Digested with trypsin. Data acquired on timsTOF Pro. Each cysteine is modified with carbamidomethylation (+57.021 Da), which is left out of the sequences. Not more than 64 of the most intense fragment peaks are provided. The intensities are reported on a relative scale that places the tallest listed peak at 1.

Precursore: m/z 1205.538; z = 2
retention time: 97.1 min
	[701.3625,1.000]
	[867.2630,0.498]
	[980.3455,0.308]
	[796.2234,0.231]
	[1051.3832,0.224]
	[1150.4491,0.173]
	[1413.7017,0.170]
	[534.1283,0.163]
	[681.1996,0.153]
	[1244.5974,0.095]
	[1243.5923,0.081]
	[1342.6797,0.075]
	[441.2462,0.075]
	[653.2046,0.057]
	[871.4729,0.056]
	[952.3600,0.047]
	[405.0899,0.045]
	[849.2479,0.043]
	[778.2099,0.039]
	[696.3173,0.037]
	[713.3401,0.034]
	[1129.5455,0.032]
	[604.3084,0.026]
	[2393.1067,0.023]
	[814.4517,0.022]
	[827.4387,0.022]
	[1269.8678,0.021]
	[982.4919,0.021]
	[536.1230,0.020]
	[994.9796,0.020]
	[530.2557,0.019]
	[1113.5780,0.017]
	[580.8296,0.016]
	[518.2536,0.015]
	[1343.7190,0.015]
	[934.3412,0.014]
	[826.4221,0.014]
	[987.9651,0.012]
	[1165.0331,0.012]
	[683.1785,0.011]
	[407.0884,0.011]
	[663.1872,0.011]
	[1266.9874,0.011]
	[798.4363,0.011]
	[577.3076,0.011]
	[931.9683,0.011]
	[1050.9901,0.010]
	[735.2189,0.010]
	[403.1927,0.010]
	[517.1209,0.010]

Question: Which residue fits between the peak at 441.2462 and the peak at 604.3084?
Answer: Between the peaks lies a gap of 163.0622, matching tyrosine (Y), for which the residue mass is 163.0633.

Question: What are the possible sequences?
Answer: CGGM(ox)EFDAIAVNEEGIPYFFK [99%]

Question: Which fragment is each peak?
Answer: 441.2462 -> y3, 604.3084 -> y4, 701.3625 -> y5, 814.4517 -> y6, 871.4729 -> y7, 982.4919 -> y8-H2O, 994.9796 -> y17++, 1129.5455 -> y9, 1243.5923 -> y10, 1244.5974 -> y10 isotope, 1342.6797 -> y11, 1413.7017 -> y12

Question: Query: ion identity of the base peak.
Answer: The peak at m/z 701.3625 is the ion y5, which here means the last 5 residues (PYFFK), charge 1+.

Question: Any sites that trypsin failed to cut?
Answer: No.

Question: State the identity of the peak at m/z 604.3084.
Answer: m/z 604.3084 is labelled y4, which refers to the last 4 residues (YFFK), charge 1+.